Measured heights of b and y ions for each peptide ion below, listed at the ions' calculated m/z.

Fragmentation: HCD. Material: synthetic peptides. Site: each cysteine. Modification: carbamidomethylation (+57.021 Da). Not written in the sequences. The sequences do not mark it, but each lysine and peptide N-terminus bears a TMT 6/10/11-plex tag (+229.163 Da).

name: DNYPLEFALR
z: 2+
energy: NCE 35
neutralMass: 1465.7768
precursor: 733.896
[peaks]
175.119 : 100 (y1); 288.203 : 7 (y2); 345.197 : 51 (b1); 359.240 : 8 (y3); 423.248 : 1 (y7^2); 459.240 : 43 (b2); 506.309 : 44 (y4); 622.303 : 63 (b3);
635.351 : 4 (y5); 719.356 : 6 (b4); 748.435 : 3 (y6); 832.440 : 17 (b5); 845.488 : 33 (y7); 961.483 : 38 (b6); 1008.551 : 9 (y8); 1108.551 : 10 (b7);
1122.594 : 25 (y9); 1179.588 : 13 (b8); 1292.672 : 6 (b9)
$$$$

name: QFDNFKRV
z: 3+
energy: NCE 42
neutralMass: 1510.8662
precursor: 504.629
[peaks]
118.086 : 2 (y1); 120.081 : 63 (immonium F); 274.187 : 7 (y2); 316.226 : 2 (y3^2); 358.229 : 67 (b1); 389.760 : 4 (y4^2); 446.782 : 72 (y5^2); 504.295 : 11 (y6^2);
505.297 : 41 (b2); 577.830 : 8 (y7^2); 619.850 : 23 (b6^2); 620.324 : 100 (b3); 734.367 : 25 (b4); 881.435 : 8 (b5); 892.557 : 2 (y5); 1007.584 : 2 (y6);
1154.652 : 4 (y7)
$$$$

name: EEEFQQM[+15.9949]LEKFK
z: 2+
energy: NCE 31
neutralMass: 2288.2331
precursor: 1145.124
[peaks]
359.213 : 41 (b1); 376.276 : 97 (y1); 488.255 : 55 (b2); 523.344 : 57 (y2); 617.298 : 90 (b3); 763.444 : 8 (y8^2); 764.366 : 61 (b4); 836.978 : 23 (y9^2);
880.602 : 100 (y3); 883.955 : 19 (b10^2); 892.425 : 76 (b5); 901.500 : 19 (y10^2); 957.490 : 31 (b11^2); 966.021 : 24 (y11^2); 1009.645 : 40 (y4); 1020.484 : 70 (b6);
1122.729 : 42 (y5); 1167.519 : 19 (b7); 1269.764 : 23 (y6); 1280.603 : 17 (b8); 1397.823 : 18 (y7); 1409.646 : 28 (b9)
$$$$

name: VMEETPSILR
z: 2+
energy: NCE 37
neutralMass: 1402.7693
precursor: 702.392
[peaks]
175.119 : 100 (y1); 288.203 : 12 (y2); 329.239 : 68 (b1); 401.287 : 5 (y3); 460.279 : 24 (b2); 585.372 : 61 (y5); 589.322 : 35 (b3); 686.420 : 44 (y6);
718.364 : 48 (b4); 815.462 : 24 (y7); 819.412 : 66 (b5); 916.465 : 4 (b6); 944.505 : 16 (y8); 1003.497 : 39 (b7); 1075.545 : 62 (y9); 1116.581 : 14 (b8)
$$$$

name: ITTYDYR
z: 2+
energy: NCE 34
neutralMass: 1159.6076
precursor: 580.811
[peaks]
175.119 : 7 (y1); 338.182 : 100 (y2); 343.254 : 8 (b1); 444.302 : 4 (b2); 545.350 : 4 (b3); 708.413 : 3 (b4); 818.368 : 4 (y6); 823.440 : 51 (b5);
986.503 : 1 (b6)
$$$$

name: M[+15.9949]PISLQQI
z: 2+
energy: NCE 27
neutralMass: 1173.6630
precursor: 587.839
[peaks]
132.102 : 5 (y1); 260.160 : 48 (y2); 377.206 : 17 (b1); 388.219 : 8 (y3); 501.303 : 2 (y4); 674.374 : 62 (b4); 787.459 : 84 (b5); 915.517 : 100 (b6);
1043.576 : 6 (b7)
$$$$

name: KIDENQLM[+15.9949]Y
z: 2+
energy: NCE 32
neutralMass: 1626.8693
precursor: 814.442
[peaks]
182.081 : 1 (y1); 329.117 : 10 (y2); 442.201 : 1 (y3); 472.794 : 8 (b4^2); 529.816 : 25 (b5^2); 587.428 : 9 (b1); 593.845 : 100 (b6^2); 650.387 : 38 (b7^2);
700.512 : 2 (b2); 723.905 : 7 (b8^2); 944.582 : 3 (b4); 1058.625 : 9 (b5); 1186.683 : 9 (b6); 1299.767 : 3 (b7)
$$$$

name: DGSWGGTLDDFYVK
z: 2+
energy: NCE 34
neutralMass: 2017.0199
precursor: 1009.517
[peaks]
345.197 : 100 (b1); 376.276 : 53 (y1); 402.219 : 5 (b2); 475.344 : 19 (y2); 489.251 : 8 (b3); 638.407 : 12 (y3); 675.330 : 11 (b4); 732.351 : 7 (b5);
785.476 : 34 (y4); 789.373 : 5 (b6); 890.421 : 4 (b7); 900.503 : 22 (y5); 1003.505 : 4 (b8); 1015.530 : 7 (y6); 1118.532 : 18 (b9); 1128.614 : 3 (y7);
1233.558 : 24 (b10); 1286.683 : 3 (y9); 1343.704 : 8 (y10); 1380.627 : 7 (b11); 1543.690 : 7 (b12); 1642.759 : 6 (b13); 1673.837 : 17 (y13)
$$$$

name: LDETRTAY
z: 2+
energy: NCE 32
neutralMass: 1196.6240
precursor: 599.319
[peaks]
182.081 : 43 (y1); 253.118 : 13 (y2); 343.254 : 16 (b1); 354.166 : 5 (y3); 422.740 : 54 (b5^2); 458.281 : 83 (b2); 473.264 : 22 (b6^2); 508.782 : 32 (b7^2);
587.324 : 100 (b3); 611.315 : 96 (y5); 688.371 : 38 (b4); 740.357 : 85 (y6); 855.384 : 45 (y7)
$$$$

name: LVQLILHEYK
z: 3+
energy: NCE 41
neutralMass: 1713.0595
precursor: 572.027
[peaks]
343.254 : 22 (b1); 376.276 : 31 (y1); 403.224 : 22 (y4^2); 442.323 : 34 (b2); 459.766 : 2 (y5^2); 523.850 : 3 (b7^2); 539.339 : 68 (y2); 570.381 : 100 (b3);
588.371 : 2 (b8^2); 668.382 : 63 (y3); 683.465 : 100 (b4); 686.414 : 2 (y9^2); 796.549 : 52 (b5); 805.441 : 32 (y4); 909.633 : 22 (b6); 918.525 : 11 (y5);
1031.609 : 2 (y6); 1144.693 : 1 (y7)
$$$$

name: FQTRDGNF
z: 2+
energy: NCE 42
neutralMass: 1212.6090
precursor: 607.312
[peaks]
166.086 : 21 (y1); 280.129 : 8 (y2); 377.239 : 59 (b1); 381.727 : 20 (b4^2); 439.240 : 44 (b5^2); 467.751 : 9 (b6^2); 505.297 : 100 (b2); 524.772 : 19 (b7^2);
606.345 : 38 (b3); 709.326 : 17 (y6); 837.385 : 31 (y7)
$$$$